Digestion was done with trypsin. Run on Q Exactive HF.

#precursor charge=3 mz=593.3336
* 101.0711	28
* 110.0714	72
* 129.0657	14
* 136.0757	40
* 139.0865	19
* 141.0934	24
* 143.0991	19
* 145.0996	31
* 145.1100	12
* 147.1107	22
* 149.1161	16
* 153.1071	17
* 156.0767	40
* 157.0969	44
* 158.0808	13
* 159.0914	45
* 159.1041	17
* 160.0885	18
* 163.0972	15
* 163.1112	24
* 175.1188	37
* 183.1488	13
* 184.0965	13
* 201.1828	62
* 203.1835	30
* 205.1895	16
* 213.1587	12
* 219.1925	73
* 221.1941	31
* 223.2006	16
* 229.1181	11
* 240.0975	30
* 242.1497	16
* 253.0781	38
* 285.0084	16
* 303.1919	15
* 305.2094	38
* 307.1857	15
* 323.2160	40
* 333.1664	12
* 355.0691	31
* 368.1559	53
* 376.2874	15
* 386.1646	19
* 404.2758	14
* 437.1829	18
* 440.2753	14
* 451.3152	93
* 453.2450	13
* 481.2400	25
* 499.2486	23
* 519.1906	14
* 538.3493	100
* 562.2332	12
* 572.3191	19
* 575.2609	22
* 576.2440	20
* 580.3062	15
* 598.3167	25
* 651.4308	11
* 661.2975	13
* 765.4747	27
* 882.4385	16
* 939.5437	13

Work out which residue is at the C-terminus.
Lysine [K].

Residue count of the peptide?
14 residues in total.

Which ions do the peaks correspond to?
y1 +K[iTRAQ8plex]	451.3152
y2 +S	538.3493
y3 +L	651.4308
y5 +GG	765.4747
y7 +SS	939.5437
b3 +EQQ	386.1646
b4 +I	499.2486
b5 +V	598.3167
b2-18	240.0975
b3-18	368.1559
b4-18	481.2400
b5-18	580.3062
Imm-Q	101.0711
whole tag	305.2094

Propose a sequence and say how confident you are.
* EQQIVIQSSGGLSK[iTRAQ8plex] [firm]

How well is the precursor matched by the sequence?
Error in ppm: -5.5 (calculated m/z 593.3369).

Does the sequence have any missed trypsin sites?
Zero.

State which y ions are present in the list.
y1, y2, y3, y5 and y7.

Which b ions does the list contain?
b3, b4 and b5.